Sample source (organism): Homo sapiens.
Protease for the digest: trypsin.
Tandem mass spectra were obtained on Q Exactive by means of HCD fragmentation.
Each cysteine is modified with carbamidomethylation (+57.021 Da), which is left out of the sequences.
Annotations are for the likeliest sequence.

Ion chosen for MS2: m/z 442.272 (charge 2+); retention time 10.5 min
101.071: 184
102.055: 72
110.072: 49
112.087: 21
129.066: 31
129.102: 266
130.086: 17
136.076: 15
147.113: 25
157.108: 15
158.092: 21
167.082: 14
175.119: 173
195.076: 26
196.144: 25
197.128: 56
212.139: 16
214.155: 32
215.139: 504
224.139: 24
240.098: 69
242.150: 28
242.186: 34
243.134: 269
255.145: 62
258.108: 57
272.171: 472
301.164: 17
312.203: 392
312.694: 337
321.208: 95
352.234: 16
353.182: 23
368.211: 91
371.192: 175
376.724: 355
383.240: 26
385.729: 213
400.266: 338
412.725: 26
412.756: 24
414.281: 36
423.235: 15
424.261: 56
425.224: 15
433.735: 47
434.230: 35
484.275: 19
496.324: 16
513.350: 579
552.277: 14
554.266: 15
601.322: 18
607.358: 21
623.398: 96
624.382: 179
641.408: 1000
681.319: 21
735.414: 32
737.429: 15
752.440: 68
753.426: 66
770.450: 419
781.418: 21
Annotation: 175.119 -> y1+, 272.171 -> y2+, 400.266 -> y3+, 513.350 -> y4+, 641.408 -> y5+, 321.208 -> y5++, 770.450 -> y6+, 385.729 -> y6++, 243.134 -> b2+, 371.192 -> b3+, 484.275 -> b4+, 157.108 -> y1-H2O+, 158.092 -> y1-NH3+, 255.145 -> y2-NH3+, 383.240 -> y3-NH3+, 496.324 -> y4-NH3+, 624.382 -> y5-NH3+, 312.694 -> y5-NH3++, 752.440 -> y6-H2O+, 753.426 -> y6-NH3+, 376.724 -> y6-H2O++, 353.182 -> b3-H2O+, 215.139 -> a2+, 214.155 -> int QL-CO, 240.098 -> int EQ-H2O, 242.150 -> int QL, 242.186 -> int LK, 258.108 -> int EQ, 101.071 -> imm(Q), 102.055 -> imm(E), 112.087 -> imm(R-NH3)
Candidate: LEQLKPR [very high]
Chemical formula: C39H70N12O11; Matched intensity: 79%; Bond coverage: 6 of 6; Neutral mass: 882.529 Da; Order taken from the database: none